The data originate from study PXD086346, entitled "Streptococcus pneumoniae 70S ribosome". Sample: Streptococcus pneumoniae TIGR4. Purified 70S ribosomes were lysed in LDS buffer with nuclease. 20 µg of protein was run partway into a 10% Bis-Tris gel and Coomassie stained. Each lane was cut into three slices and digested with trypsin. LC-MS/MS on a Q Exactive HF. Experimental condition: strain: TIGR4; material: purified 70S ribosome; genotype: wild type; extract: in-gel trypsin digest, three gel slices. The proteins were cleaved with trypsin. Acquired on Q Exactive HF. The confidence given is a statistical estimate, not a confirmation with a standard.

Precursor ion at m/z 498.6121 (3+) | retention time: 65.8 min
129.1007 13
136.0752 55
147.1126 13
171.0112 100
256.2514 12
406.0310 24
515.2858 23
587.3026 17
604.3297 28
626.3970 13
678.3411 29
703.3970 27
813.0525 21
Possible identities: {"KSDALYLVQESIK": "90%"}
Molecular formula: C67H112N16O22
Calculated monoisotopic mass: 1492.8137 Da
Error: +0.5 ppm
Backbone bonds with an ion: 5 of 12
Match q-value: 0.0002
Protein match: Oligopeptide-binding protein AliA (aliA, P35592)
Organism: Streptococcus pneumoniae
Fragment matches: y1 at 147.11, y5 at 604.33, y6 at 703.40, b5 at 515.29, b6 at 678.34, y1-H2O at 129.10, y5-NH3 at 587.30, Y immonium at 136.08